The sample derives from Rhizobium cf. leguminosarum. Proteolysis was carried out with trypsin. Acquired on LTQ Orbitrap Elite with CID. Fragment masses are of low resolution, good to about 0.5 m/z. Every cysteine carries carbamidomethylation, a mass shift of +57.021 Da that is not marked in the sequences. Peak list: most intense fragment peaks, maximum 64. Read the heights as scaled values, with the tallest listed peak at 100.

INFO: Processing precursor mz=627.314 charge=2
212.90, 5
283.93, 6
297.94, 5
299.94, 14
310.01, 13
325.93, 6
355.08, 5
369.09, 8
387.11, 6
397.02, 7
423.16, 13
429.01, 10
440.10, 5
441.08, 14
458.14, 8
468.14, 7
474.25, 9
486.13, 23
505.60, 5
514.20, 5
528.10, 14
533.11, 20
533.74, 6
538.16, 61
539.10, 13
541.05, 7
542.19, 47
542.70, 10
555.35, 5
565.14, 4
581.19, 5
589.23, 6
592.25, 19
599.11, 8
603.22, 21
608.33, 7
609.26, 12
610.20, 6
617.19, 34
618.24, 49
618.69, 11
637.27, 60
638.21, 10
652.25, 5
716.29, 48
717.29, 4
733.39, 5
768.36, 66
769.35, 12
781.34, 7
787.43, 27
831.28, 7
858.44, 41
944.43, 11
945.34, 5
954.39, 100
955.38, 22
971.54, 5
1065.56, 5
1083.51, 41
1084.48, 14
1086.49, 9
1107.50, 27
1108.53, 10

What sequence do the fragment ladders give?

Precursor m/z 627.314 at 2+ works out to 1252.613 Da neutral mass.

Reading from the C-terminal end, the y series starts at water plus a proton (19.018):
y2 310.01: +290.99 = perhaps C(+57.02) + M, or K/Q + Y (order unknown)
y3 423.16: +113.15 = L/I
y4 538.16: +115.00 = D
y5 637.27: +99.11 = V
y6 768.36: +131.09 = M
y7 954.39: +186.03 = W
y8 1083.51: +129.12 = E
From: last y ion; to: whole peptide (MH+); difference: 170.11 = perhaps A + V, or G + L/I (order unknown)

Start at 1.007 (a proton) and follow the b series from the N-terminus:
b ion 299.94: +298.93 = perhaps L/I + W (order unknown)
b ion 486.13: +186.19 = W
b ion 617.19: +131.06 = M
b ion 716.29: +99.10 = V
b ion 831.28: +114.99 = D
b ion 944.43: +113.15 = L/I
b ion 1107.50: +163.07 = Y
Mass difference, last b ion to MH+ minus H2O: 128.11 = K/Q

So far the sequence reads [170.11]EWMVDLY(K/Q), with masses in place of the unread parts. L = Leu or Ile.

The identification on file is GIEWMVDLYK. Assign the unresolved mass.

Gap 170.11 -> GI (170.106)
Its calculated mass is 1252.616 Da, and the precursor gives 1252.613.

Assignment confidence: firm, 99%
Peak assignments: [(299.94, "b3"), (310.01, "y2"), (423.16, "y3"), (458.14, "a4"), (468.14, "b4-H2O"), (486.13, "b4"), (538.16, "y4"), (539.10, "y4 iso1"), (542.19, "y8^2+"), (589.23, "a5"), (599.11, "b5-H2O or y9^2+"), (617.19, "b5"), (618.24, "precursor-H2O^2+"), (637.27, "y5"), (638.21, "y5 iso1"), (716.29, "b6"), (717.29, "b6 iso1"), (768.36, "y6"), (769.35, "y6 iso1"), (831.28, "b7"), (944.43, "b8"), (945.34, "b8 iso1"), (954.39, "y7"), (955.38, "y7 iso1"), (1065.56, "y8-H2O"), (1083.51, "y8"), (1084.48, "y8 iso1"), (1107.50, "b9"), (1108.53, "b9 iso1")]